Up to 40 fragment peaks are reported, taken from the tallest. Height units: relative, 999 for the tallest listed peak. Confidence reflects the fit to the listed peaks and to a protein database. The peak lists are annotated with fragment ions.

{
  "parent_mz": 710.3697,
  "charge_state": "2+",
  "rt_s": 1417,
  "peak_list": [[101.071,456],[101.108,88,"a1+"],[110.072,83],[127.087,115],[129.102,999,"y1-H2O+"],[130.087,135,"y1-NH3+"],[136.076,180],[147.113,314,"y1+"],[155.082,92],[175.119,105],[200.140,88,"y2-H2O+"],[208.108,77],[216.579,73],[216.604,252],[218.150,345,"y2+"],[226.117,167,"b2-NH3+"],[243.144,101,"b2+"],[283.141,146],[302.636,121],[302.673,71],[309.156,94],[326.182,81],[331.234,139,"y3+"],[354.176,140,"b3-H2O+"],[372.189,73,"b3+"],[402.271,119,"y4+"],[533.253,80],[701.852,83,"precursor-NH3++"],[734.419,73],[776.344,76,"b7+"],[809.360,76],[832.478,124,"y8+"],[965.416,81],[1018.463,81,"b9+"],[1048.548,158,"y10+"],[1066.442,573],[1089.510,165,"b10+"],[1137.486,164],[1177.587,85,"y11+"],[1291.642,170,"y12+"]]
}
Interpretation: KNESESTLEALAK - 0.99
Chemical formula: C59H102N16O24 | Monoisotopic mass: 1418.7253 Da | Error: -0.3 ppm | Intensity explained: 55% | Bond coverage: 9 of 12 | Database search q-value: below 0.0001 | Protein: GMP synthase (glutamine-hydrolyzing) (EmuJ_001198000, A0A068XUU5) | Protein positions: 254-266 | Species: Echinococcus multilocularis | Precursor neutral mass: 1418.725 Da

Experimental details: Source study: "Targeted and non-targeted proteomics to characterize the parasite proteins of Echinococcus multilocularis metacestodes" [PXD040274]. Source species: Echinococcus multilocularis. Experimental condition: material: metacestode vesicle tissue; method: nanoLC C18, Q Exactive, data-dependent label-free. Proteolysis was carried out with trypsin. Method used for fragmentation: HCD.